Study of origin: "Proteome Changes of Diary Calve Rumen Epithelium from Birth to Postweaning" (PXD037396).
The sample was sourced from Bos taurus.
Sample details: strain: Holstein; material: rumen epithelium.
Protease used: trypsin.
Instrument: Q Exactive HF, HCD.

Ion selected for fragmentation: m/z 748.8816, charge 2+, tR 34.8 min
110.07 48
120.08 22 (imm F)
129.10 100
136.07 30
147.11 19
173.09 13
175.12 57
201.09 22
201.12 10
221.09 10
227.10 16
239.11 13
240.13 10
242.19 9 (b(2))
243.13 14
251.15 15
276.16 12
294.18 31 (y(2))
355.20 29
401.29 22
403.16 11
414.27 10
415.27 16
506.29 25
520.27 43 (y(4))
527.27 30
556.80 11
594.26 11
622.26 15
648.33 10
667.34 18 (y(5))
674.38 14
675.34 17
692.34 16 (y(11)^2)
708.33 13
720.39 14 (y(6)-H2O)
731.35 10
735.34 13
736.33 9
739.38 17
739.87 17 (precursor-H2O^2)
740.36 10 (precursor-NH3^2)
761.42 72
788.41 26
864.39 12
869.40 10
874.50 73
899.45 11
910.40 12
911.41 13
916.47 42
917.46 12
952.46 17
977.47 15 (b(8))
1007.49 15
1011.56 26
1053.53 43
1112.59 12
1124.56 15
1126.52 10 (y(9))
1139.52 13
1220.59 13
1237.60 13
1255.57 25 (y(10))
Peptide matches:
  IKEEMQAFPEKF (prob. 90%)
PTMs: none; Formula: C69H105N15O20S; Theoretical neutral mass: 1495.7381 Da; Intensity explained: 17%; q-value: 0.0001; Protein: Proteasome assembly chaperone 4 (PSMG4, F1MDD0); Protein's organism: Bos taurus